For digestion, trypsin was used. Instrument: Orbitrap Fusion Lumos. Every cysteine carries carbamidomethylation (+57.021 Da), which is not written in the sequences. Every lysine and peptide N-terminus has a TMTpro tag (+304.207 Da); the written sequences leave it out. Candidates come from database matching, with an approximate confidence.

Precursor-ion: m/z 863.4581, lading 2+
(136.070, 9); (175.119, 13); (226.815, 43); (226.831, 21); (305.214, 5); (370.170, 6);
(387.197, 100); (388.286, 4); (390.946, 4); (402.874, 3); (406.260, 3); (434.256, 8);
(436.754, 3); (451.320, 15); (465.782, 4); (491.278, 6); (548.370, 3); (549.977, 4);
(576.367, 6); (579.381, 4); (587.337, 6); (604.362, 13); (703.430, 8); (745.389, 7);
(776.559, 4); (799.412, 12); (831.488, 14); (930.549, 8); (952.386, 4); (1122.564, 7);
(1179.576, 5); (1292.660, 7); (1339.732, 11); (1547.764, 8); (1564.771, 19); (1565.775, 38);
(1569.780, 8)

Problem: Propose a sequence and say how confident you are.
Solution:
1) EGIVQVFFDPDR (99%)

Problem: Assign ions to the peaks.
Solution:
* 175.119 = y1
* 305.214 = intact tag
* 370.170 = y3-NH3
* 387.197 = y3
* 406.260 = a1
* 434.256 = b1
* 491.278 = b2
* 576.367 = a3
* 604.362 = b3
* 703.430 = b4
* 831.488 = b5
* 930.549 = b6
* 1122.564 = y9
* 1292.660 = y11